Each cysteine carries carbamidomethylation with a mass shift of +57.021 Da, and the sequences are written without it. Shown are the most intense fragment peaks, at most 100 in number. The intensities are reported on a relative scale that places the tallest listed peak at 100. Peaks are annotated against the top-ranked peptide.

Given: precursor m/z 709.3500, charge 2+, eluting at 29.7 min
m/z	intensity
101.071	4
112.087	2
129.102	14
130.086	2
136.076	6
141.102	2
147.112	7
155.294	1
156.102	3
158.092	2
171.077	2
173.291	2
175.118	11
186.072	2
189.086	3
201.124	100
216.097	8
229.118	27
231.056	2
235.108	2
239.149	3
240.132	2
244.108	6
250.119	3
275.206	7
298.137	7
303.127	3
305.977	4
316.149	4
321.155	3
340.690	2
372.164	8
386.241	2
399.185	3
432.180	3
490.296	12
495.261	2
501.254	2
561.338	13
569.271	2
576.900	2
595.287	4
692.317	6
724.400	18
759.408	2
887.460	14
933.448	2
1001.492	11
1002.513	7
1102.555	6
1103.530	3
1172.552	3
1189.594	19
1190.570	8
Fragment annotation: 101.071 -> immonium Q, 129.102 -> y1-H2O, 130.086 -> y1-NH3, 136.076 -> immonium Y, 147.112 -> y1, 171.077 -> int. ST-H2O, 189.086 -> int. ST, 201.124 -> a2, 216.097 -> int. TN, 229.118 -> b2, 235.108 -> int. YA, 275.206 -> y2, 298.137 -> b3-H2O, 303.127 -> int. STN, 316.149 -> b3, 386.241 -> y3-NH3, 399.185 -> b4-H2O, 490.296 -> y4, 501.254 -> y8++, 561.338 -> y5, 595.287 -> y10++, 724.400 -> y6, 887.460 -> y7, 1001.492 -> y8, 1102.555 -> y9, 1172.552 -> y10-NH3, 1189.594 -> y10
Candidate: DISTNYYASQKK [near certain]
Formula: C62H96N16O22
Theoretical neutral mass: 1416.6885 Da
Mass error: -2.2 ppm
Share of listed intensity explained: 77%
Bonds covered: 9 of 11
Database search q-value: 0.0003
Taxon: Homo sapiens
Precursor neutral mass: 1416.685 Da
Order not shown by the fragments: D1-I2, S9-Q10

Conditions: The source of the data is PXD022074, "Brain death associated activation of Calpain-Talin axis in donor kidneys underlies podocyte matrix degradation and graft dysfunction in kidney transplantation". The sample was prepared from Homo sapiens. The protein sample was treated with trypsin for digestion. The data come from Q Exactive HF.